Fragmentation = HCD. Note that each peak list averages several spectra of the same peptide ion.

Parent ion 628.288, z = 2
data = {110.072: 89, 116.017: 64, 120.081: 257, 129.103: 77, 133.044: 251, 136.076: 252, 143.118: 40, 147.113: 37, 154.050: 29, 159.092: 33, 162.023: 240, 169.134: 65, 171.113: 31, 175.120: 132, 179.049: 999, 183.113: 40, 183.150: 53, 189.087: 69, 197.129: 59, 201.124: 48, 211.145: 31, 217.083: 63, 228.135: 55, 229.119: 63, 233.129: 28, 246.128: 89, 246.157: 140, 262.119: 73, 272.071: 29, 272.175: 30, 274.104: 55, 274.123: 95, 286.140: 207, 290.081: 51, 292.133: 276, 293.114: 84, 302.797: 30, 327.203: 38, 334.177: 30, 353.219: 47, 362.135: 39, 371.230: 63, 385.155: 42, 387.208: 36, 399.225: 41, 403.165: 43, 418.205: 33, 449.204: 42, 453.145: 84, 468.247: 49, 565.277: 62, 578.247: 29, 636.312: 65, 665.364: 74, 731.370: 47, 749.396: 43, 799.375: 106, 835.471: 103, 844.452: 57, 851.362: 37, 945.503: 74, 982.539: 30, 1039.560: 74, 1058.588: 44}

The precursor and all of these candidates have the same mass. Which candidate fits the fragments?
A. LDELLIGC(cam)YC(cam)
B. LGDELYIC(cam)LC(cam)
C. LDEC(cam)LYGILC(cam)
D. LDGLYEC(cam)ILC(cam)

Option D: LDGLYEC(cam)ILC(cam). b and y ion matches: 2 for A, 4 for B, 4 for C and 6 for D.

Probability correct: 99%
Fragment annotation: 133.044 Imm-C(cam) | 136.076 Imm-Y | 179.049 y1+ | 201.124 a2+ | 229.119 b2+ | 274.123 y2-H2O+ | 286.140 b3+ | 292.133 y2+ | 334.177 internal-GLY | 371.230 a4+ | 385.155 internal-EC(cam)I-H2O | 387.208 y3-H2O+ | 399.225 b4+ | 403.165 internal-EC(cam)I | 449.204 internal-DGLY | 453.145 internal-YEC(cam) | 851.362 b7+